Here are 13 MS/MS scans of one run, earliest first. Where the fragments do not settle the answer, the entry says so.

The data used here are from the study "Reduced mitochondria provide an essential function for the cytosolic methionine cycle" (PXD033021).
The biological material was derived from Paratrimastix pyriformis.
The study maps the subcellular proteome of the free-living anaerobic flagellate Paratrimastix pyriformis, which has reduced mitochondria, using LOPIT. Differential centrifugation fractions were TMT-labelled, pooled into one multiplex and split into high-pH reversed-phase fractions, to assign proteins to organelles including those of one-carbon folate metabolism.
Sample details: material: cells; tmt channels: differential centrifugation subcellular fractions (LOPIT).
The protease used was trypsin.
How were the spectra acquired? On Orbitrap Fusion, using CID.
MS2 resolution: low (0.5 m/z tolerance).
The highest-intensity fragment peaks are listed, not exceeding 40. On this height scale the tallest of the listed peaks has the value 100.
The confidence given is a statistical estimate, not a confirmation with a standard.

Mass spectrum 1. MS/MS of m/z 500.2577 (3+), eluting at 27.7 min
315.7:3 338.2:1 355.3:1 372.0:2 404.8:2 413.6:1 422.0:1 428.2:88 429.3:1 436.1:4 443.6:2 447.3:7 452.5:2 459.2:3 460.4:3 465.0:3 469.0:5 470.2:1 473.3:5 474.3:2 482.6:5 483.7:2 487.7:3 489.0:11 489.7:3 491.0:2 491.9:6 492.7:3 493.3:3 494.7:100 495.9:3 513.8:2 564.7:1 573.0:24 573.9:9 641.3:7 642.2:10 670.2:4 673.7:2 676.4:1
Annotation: y2 +PK(tmt) 473.3; y7++ 573.0; y8+++ +H 428.2; y2 13C 474.3
Plausible peptides:
1) C(cam)GHC(cam)NQLRPK(tmt) (almost certain, 99%)
Molecular formula: C58[13C]4H104N21[15N]O17S2 | Precursor error: +1.1 ppm | Backbone bonds with an ion: 3 of 9

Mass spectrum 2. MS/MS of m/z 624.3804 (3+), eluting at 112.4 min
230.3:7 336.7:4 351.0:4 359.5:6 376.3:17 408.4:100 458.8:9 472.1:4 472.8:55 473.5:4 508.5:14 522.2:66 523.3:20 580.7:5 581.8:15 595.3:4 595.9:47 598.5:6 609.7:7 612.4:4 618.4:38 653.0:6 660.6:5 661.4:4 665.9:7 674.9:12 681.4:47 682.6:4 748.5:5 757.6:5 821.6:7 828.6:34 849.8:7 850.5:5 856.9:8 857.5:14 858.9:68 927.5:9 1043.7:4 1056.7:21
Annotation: y1 +K(tmt) 376.3; y2 +F 523.3; y4 +GT 681.4; y5 +F 828.6; y6 +V 927.5; y7 +Q(deam) 1056.7; b2++ +(tmt)-K(tmt)L 351.0; b3++ +D 408.4; b4++ +Q(deam) 472.8; b5 +V 1043.7; b5++ 522.2; b6++ +F 595.9; b8++ +GT 674.9; b9++ +F 748.5; b8-H2O++ 665.9; precursor-H2O+++ 618.4
Plausible peptides:
1) (tmt)-K(tmt)LDQ(deam)VFGTFK(tmt) (almost certain, 99%)
Molecular formula: C80[13C]12H146N15[15N]3O22 | Precursor error: +1.1 ppm | Backbone bonds with an ion: 7 of 9

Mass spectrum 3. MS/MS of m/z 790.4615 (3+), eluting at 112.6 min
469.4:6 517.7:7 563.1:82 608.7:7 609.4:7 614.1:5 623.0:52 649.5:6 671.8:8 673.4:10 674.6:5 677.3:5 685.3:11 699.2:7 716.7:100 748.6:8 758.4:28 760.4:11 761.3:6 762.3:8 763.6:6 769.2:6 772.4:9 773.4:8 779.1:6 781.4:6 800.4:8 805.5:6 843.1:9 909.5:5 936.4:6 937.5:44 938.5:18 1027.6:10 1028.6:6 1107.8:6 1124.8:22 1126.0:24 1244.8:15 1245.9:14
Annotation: y4 673.4; y5 +S 760.4; y8 +PGI 1027.6; y9 +P 1124.8; y9++ 563.1; y12++ +PPL 716.7; b4 685.3; b5 +D 800.4; b6 +H 937.5; b6++ 469.4; b9++ +PPL 623.0; b10++ +P 671.8; b12++ +PG 748.6; a5 772.4; a6 909.5; y4 13C 674.6; y5 13C 761.3; b6 13C 938.5; y8 13C 1028.6
Plausible peptides:
1) (tmt)-IVQDDHPPLPPGISPSLK(tmt) at M+1 (almost certain, 99%)
Molecular formula: C103[13C]8H180N24[15N]2O30 | Backbone bonds with an ion: 8 of 17

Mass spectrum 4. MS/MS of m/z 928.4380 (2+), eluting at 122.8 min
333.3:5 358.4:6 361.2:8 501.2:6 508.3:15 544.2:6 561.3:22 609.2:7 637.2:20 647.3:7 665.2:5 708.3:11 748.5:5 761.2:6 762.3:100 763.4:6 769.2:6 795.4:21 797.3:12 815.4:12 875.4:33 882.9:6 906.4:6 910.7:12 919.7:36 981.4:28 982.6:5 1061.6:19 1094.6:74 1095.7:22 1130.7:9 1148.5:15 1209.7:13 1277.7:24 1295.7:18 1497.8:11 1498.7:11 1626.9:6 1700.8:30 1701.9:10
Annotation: y3 +TGR 333.3; y5 +PM 561.3; y6 +F 708.3; y7 +S 795.4; y8 +W 981.4; y9 +I 1094.6; y10 +D 1209.7; y12 +C(cam)Q(deam) 1498.7; b1 +(tmt)-Q 358.4; b3 +C(cam)Q(deam) 647.3; b4 +D 762.3; b5 +I 875.4; b6 +W 1061.6; b7 +S 1148.5; b8 +F 1295.7; y5-NH3 544.2; b2-NH3 501.2; b7-H2O 1130.7; precursor-H2O++ 919.7; b4 13C 763.4; y8 13C 982.6; y9 13C 1095.7
Plausible peptides:
1) (tmt)-QC(cam)Q(deam)DIWSFPMTGR (highly likely, 85%)
2) (tmt)-Q(deam)C(cam)QDIWSFPMTGR (less likely, 10%)
Molecular formula: C78[13C]4H123N20[15N]O24S2 | Precursor error: +1.0 ppm | Backbone bonds with an ion: 8 of 12

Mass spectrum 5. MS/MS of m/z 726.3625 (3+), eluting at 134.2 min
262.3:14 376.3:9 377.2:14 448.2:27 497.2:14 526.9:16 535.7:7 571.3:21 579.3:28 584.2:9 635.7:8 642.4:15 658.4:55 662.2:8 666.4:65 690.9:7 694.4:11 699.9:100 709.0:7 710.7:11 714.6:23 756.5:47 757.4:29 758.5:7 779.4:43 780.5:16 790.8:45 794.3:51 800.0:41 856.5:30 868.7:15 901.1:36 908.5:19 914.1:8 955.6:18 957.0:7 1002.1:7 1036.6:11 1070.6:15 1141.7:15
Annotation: y2 +SR 262.3; y3 +N(deam) 377.2; y4 +A 448.2; y5 +M 579.3; y6 +S 666.4; y7 +I 779.4; y8 +E 908.5; y9 +Q 1036.6; y12++ +SEA 662.2; y13++ +P 710.7; b3 +(tmt)-IWL 642.4; b7 1070.6; b8 +A 1141.7; b8++ 571.3; b9++ +Q 635.7; b10++ +E 699.9; b11++ +I 756.5; b12++ +S 800.0; b14++ +MA 901.1; b16++ +N(deam)S 1002.1; b10-H2O++ 690.9; b12-H2O++ 790.8; b13-H2O++ 856.5; y7 13C 780.5
Plausible peptides:
1) (tmt)-IWLDPSEAQEISMAN(deam)SR (highly likely, 95%)
Molecular formula: C91[13C]4H150N23[15N]O32S | Precursor error: -0.8 ppm | Backbone bonds with an ion: 13 of 16

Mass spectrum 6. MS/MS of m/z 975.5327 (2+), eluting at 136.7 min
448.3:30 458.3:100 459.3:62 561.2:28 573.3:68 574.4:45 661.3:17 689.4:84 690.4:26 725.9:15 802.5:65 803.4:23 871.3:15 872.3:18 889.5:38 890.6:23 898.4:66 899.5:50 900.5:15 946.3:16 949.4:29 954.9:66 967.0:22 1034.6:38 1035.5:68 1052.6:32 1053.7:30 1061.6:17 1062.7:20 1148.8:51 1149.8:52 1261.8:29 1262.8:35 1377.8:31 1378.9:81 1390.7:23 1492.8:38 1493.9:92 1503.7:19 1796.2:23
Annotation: y4 458.3; y5 +N(deam) 573.3; y8 +PID 898.4; y9 +Y 1061.6; y10 +S 1148.8; y11 +I 1261.8; b2 +(tmt)-SM 448.3; b3 +L 561.2; b4 +Q 689.4; b5 +I 802.5; b6 +S 889.5; b7 +Y 1052.6; b8 +P 1149.8; b9 +I 1262.8; b10 +D 1377.8; b11 +N(deam) 1492.8; b7-H2O 1034.6; b7-NH3 1035.5; a4 661.3; b4 13C 690.4; b5 13C 803.4; b6 13C 890.6
Plausible peptides:
1) (tmt)-SMLQISYPIDN(deam)GIIR (almost certain, 99%)
Molecular formula: C84[13C]4H145N20[15N]O26S | Precursor error: +0.7 ppm | Backbone bonds with an ion: 10 of 14

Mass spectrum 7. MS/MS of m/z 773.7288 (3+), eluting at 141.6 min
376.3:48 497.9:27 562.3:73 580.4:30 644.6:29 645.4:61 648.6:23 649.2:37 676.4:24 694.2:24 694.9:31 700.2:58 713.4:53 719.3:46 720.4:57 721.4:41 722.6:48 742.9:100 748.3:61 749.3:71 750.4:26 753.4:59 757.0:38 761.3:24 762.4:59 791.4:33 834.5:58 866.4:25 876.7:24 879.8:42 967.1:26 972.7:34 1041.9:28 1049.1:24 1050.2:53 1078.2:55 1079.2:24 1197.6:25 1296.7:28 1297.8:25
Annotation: y1 +K(tmt) 376.3; y2 +W 562.3; y4 +GE 748.3; y5 +Q 876.7; b4 676.4; b9 1197.6; b10 +V 1296.7; b10++ 649.2; b11++ +F 722.6; b14++ +QGE 879.8; b15++ +W 972.7; b11-H2O++ 713.4; b10 13C 1297.8
Plausible peptides:
1) (tmt)-GELFYAN(deam)GDVFQGEWK(tmt) (highly likely, 85%)
Molecular formula: C103[13C]8H157N21[15N]2O31 | Precursor error: +0.9 ppm | Backbone bonds with an ion: 7 of 15

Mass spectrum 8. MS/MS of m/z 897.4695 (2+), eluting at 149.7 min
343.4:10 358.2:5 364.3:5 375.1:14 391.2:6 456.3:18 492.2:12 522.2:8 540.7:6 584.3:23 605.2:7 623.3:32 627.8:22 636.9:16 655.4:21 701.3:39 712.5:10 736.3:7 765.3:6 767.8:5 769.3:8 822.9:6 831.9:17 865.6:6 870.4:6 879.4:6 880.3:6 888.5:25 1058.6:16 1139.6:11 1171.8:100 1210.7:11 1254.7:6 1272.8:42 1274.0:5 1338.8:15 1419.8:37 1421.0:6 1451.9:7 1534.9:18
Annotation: y3 +DQL 375.1; y4 +F 522.2; y5 +T 623.3; y6 +I 736.3; y10 1139.6; y11 +A 1210.7; y12 +Q 1338.8; y13 +I 1451.9; b1 +(tmt)-I 343.4; b2 +I 456.3; b3 +Q 584.3; b4 +A 655.4; b5 +G 712.5; b6 +G 769.3; b8 +EC(cam) 1058.6; b9 +I 1171.8; b10 +T 1272.8; b11 +F 1419.8; b12 +D 1534.9; y3-NH3 358.2; y5-H2O 605.2; y7-NH3 879.4; b10-H2O 1254.7; precursor-H2O++ 888.5; b11 13C 1421.0
Plausible peptides:
1) (tmt)-IIQAGGEC(cam)ITFDQL (almost certain, 99%)
Molecular formula: C76[13C]4H129N18[15N]O25S | Precursor error: +0.7 ppm | Backbone bonds with an ion: 11 of 13

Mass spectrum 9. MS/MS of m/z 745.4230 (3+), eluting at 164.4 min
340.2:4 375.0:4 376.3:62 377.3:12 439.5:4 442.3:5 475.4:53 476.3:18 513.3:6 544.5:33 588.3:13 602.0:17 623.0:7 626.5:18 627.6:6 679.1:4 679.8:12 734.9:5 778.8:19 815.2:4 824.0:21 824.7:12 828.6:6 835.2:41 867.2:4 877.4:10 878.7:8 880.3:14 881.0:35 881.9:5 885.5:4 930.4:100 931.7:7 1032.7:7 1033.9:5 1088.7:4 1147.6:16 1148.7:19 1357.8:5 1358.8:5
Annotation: y1 +K(tmt) 376.3; y2 +V 475.4; y3 +L 588.3; y4++ +C(cam) 375.0; y5 +E 877.4; y5++ 439.5; y7++ +PI 544.5; y8++ +D 602.0; b2 +(tmt)-VL 442.3; b3 +A 513.3; b4 +I 626.5; b6 +N(deam)S 828.6; b7 +G 885.5; b8 +F 1032.7; b9 +D 1147.6; b10++ +P 623.0; b11 +I 1357.8; b11++ 679.8; b13++ +EC(cam) 824.0; b14++ +L 881.0; b15++ +V 930.4; b12-H2O++ 734.9; b13-H2O++ 815.2; y1 13C 377.3; y2 13C 476.3; b4 13C 627.6; b11 13C 1358.8
Plausible peptides:
1) (tmt)-VLAIN(deam)SGFDPIEC(cam)LVK(tmt) (highly likely, 95%)
Molecular formula: C96[13C]8H170N20[15N]2O29S | Precursor error: +1.7 ppm | Backbone bonds with an ion: 13 of 15

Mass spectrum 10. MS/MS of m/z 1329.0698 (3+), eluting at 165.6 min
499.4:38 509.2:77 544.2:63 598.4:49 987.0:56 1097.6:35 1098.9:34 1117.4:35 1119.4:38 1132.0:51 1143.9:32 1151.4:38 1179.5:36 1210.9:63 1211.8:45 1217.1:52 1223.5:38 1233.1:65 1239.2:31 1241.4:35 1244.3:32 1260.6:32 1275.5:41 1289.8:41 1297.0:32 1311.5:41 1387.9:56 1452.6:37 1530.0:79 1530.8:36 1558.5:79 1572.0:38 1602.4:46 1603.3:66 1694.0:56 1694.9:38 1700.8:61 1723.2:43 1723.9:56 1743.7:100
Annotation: y5 544.2; b3 +(tmt)-GVI 499.4; b4 +V 598.4; b11 1097.6; b12 +I 1210.9; y20++ or y8 1132.0; y22++ or y36+++ 1233.1; b12 13C 1211.8
Plausible peptides:
1) (tmt)-GVIVIASGGGGIPVISDEAGGFTGVEAVIDK(tmt)DLAGQR at M+2 (more likely than not, 80%)
2) (tmt)-GVIVIASGGGGIPVISDEAGGFTGVEAVIDK(tmt)DLAGQ(deam)R at M+1 (less likely, 5%)

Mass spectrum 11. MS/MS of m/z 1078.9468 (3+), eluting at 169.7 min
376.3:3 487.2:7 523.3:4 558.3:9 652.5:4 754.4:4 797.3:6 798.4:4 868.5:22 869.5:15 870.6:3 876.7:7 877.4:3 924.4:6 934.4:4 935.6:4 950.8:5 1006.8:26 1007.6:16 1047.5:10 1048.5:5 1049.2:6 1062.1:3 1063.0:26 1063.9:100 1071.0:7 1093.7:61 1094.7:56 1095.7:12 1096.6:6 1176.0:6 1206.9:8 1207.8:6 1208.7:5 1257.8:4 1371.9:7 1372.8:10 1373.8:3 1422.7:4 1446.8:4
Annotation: y1 +K(tmt) 376.3; y2 +F 523.3; b3 +(tmt)-DAA 487.2; b4 +A 558.3; b7 +PAA 797.3; b8 +A 868.5; b13 1371.9; b19++ 1006.8; b20++ +L 1063.0; y10-H2O 1446.8; b17-H2O++ 876.7; b7 13C 798.4; b8 13C 869.5
Plausible peptides:
1) (tmt)-DAAAPAAAPLPPVPTTVELLPNM(ox)VEFK(tmt) at M+1 (more likely than not, 75%)

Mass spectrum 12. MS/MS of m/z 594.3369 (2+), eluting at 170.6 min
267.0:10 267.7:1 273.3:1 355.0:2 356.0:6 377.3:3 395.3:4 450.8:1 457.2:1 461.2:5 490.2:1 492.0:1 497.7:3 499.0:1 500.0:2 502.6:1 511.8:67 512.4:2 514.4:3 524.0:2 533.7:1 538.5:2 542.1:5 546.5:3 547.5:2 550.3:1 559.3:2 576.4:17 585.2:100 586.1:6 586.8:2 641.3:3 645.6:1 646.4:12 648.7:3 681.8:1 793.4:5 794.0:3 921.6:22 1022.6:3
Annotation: y2 +TF 267.0; y3 +Q 395.3; y4 +F 542.1; y5 +V 641.3; b4 646.4; b5 +F 793.4; b6 +Q 921.6; b7 +T 1022.6; y3-H2O 377.3; precursor-H2O++ 585.2
Plausible peptides:
1) (tmt)-IGFVFQTF (almost certain, 99%)
Molecular formula: C57[13C]4H87N10[15N]O13 | Precursor error: +0.3 ppm | Backbone bonds with an ion: 5 of 7

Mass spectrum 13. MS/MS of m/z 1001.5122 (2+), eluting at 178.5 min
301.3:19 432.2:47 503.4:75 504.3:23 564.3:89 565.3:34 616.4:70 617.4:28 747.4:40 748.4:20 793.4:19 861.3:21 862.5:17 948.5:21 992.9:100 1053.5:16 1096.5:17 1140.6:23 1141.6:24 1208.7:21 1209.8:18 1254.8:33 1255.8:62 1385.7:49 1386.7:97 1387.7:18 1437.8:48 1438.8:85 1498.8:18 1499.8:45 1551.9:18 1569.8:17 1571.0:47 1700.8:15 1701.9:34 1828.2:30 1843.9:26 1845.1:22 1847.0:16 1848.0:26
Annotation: y4 564.3; y6 +ND 793.4; y8 +FI 1053.5; y9 +S 1140.6; y10 +N 1254.8; y11 +M 1385.7; y12 +I 1498.8; y13 +A 1569.8; y14 +M 1700.8; b1 +(tmt)-A 301.3; b2 +M 432.2; b3 +A 503.4; b4 +I 616.4; b5 +M 747.4; b6 +N 861.3; b7 +S 948.5; b9 +FI 1208.7; b11 +ND 1437.8; precursor-NH3++ 992.9; b3 13C 504.3; y4 13C 565.3; b4 13C 617.4; b5 13C 748.4; b9 13C 1209.8
Plausible peptides:
1) (tmt)-AMAIMNSFINDIFER at M+1 (almost certain, 98%)
Molecular formula: C86[13C]4H142N21[15N]O25S2 | Backbone bonds with an ion: 9 of 14